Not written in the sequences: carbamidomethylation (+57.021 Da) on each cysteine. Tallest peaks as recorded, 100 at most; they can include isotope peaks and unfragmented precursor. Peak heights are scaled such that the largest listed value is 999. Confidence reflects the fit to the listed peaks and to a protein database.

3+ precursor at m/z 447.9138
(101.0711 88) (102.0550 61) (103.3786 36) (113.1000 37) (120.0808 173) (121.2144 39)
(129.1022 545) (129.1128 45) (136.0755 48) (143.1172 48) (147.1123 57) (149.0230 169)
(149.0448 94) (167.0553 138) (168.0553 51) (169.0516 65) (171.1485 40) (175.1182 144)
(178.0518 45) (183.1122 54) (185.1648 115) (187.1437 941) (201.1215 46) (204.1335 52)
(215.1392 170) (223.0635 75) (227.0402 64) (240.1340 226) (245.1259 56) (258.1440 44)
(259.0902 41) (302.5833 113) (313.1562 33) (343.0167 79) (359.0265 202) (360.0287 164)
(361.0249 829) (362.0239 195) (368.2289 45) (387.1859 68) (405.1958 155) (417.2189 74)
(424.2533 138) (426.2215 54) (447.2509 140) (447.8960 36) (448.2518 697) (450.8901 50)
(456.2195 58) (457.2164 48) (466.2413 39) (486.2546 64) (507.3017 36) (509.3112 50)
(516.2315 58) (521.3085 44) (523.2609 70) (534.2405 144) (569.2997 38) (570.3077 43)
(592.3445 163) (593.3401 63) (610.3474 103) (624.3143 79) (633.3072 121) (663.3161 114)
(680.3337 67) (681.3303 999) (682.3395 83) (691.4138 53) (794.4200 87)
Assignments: 405.1958 y(3), 534.2405 y(4), 633.3072 y(5), 486.2546 y(9)^2, 610.3474 b(6), 259.0902 y(2)-H2O, 387.1859 y(3)-H2O, 516.2315 y(4)-H2O, 424.2533 b(4)-H2O, 521.3085 b(5)-H2O, 592.3445 b(6)-H2O, 691.4138 b(7)-H2O, 102.0550 a(1), 215.1392 a(2)
Sequence: ELKAPAVVEKEE - very likely
Share of listed intensity explained: 15%; Source protein: UDP-N-acetylglucosamine diphosphorylase (ASPBRDRAFT_48891, A0A1L9U4I9); Location: 496-507; Precursor neutral mass: 1340.720 Da; Stretches of unproven order: E1-K3, A4-A6, K10-E12

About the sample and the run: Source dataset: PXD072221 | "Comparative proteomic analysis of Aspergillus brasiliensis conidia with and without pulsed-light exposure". Sample origin: Aspergillus brasiliensis CBS 101740. Sample details: strain: CBS 101740; material: conidia; treatment: untreated control; dose: 0 J/cm2. Proteins were cut into peptides with trypsin. The instrument was Q Exactive HF.